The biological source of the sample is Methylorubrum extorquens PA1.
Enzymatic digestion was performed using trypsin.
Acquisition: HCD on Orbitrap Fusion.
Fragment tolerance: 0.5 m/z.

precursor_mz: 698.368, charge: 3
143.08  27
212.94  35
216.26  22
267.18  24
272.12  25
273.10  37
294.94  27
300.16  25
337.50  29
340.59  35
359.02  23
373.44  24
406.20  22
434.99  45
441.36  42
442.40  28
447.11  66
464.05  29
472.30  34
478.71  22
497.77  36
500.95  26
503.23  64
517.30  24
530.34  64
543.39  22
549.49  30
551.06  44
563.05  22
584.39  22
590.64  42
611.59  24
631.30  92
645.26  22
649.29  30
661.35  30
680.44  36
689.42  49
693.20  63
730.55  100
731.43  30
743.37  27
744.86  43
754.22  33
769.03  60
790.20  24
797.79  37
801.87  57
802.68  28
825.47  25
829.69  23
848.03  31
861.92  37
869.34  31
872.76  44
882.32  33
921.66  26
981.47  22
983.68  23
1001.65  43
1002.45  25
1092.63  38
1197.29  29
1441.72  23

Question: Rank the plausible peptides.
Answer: WLFFC[Carbamidomethyl]AGPLEAAVTNGVLK (near certain)

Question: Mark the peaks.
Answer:
m/z 730.55: y7
m/z 631.30: y6
m/z 530.34: y5
m/z 872.76: y9
m/z 1001.65: y10
m/z 1092.63: b9
m/z 882.32: b7
m/z 754.22: b5
m/z 731.43: y7+i
m/z 825.47: b6
m/z 272.12: a2
m/z 300.16: b2
m/z 611.59: b10(2+)
m/z 983.68: y10-18

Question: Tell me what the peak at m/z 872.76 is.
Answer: It is y9 at m/z 872.76: the last 9 residues (AAVTNGVLK), charge 1+.